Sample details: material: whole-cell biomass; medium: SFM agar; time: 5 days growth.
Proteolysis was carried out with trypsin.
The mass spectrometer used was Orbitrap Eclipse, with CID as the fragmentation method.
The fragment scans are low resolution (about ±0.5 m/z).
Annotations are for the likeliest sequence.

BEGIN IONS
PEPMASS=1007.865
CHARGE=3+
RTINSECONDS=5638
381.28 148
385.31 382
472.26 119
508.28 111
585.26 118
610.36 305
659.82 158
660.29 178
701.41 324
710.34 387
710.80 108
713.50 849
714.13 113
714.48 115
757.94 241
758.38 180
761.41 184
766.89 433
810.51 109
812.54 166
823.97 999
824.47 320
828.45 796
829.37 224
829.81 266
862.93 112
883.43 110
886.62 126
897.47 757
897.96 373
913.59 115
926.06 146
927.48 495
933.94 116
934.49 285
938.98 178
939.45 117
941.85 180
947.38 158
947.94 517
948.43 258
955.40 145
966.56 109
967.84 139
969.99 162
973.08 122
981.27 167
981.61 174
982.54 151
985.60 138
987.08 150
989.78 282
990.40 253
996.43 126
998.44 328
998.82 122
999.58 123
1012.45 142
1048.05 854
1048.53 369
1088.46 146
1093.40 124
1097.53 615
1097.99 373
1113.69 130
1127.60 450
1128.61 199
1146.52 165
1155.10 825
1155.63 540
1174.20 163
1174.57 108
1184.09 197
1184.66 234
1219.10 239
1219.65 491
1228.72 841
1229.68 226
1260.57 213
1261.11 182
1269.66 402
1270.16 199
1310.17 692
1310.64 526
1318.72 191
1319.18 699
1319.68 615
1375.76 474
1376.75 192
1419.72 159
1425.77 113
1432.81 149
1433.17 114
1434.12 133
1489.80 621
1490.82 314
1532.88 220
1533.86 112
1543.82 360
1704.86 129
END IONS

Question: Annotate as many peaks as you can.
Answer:
y_3 +PLR 385.31
y_5 +TV 585.26
y_7 +GA 713.50
y_8 +D 828.45
y_9 +V 927.48
y_10 +A 998.44
y_11 +E 1127.60
y_12 +T 1228.72
y_13 +F 1375.76
y_14 +N 1489.80
y_18++ 966.56
b_4 761.41
b_4++ 381.28
b_8 1219.65
b_8++ 610.36
b_9 +V 1318.72
b_9++ 659.82
b_10 +T 1419.72
b_10++ 710.34
b_11 +L 1532.88
b_11++ 766.89
b_12++ +N 823.97
b_13++ +F 897.47
b_14++ +T 947.94
b_15++ +E 1012.45
b_16++ +A 1048.05
b_17++ +V 1097.53
b_18++ +D 1155.10
b_19++ +G 1184.09
b_20++ +A 1219.10
b_21++ +T 1269.66
b_22++ +V 1319.18
y_8-H2O 810.51
y_10-NH3 981.61
b_6-H2O 985.60
b_14-H2O++ 938.98
b_19-H2O++ 1174.57
b_22-H2O++ 1310.17
y_8 13C 829.37
y_11 13C 1128.61
y_12 13C 1229.68
y_13 13C 1376.75
y_14 13C 1490.82
b_11 13C 1533.86

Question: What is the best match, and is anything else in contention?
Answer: (tmtpro)-RGQDIESEVTLNFTEAVDGATVPLR [99%]

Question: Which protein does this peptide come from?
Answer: Chaperone protein DnaJ (dnaJ, A0A291QCA4), residues 146 to 170.

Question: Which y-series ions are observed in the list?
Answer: y3, y5, y7, y8, y9, y10, y11, y12, y13, y14 and y18.

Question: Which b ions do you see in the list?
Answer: b4, b8, b9, b10, b11, b12, b13, b14, b15, b16, b17, b18, b19, b20, b21 and b22.